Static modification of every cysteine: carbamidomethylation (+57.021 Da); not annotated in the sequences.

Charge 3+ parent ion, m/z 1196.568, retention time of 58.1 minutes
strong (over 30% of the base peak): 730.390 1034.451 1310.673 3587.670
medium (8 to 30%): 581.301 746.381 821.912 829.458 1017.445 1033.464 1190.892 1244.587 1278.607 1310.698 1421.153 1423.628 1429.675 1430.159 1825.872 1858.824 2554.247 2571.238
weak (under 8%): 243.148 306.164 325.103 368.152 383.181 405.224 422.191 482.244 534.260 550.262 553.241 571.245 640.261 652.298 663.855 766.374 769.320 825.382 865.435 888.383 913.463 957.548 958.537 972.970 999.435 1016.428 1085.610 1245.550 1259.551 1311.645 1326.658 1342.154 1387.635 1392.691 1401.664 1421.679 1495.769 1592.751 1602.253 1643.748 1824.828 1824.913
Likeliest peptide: Q(+0.98)QQGQSFTQPQQQQSQSFGQPQQQVPVEVMR 30% or QQQGQ(+0.98)SFTQPQQQQSQSFGQPQQQVPVEVMR 20% or QQQGQSFTQ(+0.98)PQQQQSQSFGQPQQQVPVEVMR 20% or QQ(+0.98)QGQSFTQPQQQQSQSFGQPQQQVPVEVMR 10%
Precursor neutral mass: 3586.682 Da
Fragment ions for the leading candidate:
306.164,y2
368.152,b3-H2O
405.224,y3
553.241,b5-H2O
571.245,b5
581.301,int. PQQQV
640.261,b6-H2O
730.390,y6
821.912,y14++
829.458,y7
865.435,y15++
888.383,b8-H2O
972.970,y17++
1016.428,b9-H2O
1017.445,b9-NH3
1034.451,b9
1190.892,parent-NH3+++
1259.551,b11
1310.698,y11
1387.635,b12
1495.769,y13
1592.751,y28-H2O++
1643.748,b14
1858.824,b16
2554.247,y22
3587.670,parent

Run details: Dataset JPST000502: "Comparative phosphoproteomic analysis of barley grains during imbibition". The sample: organism: Hordeum vulgare; strain: Golden Promise; material: embryo; extract: phosphopeptide enrichment (HAMMOC, titania). Protein cleavage by trypsin. The experiment used TripleTOF 5600 as its mass spectrometer.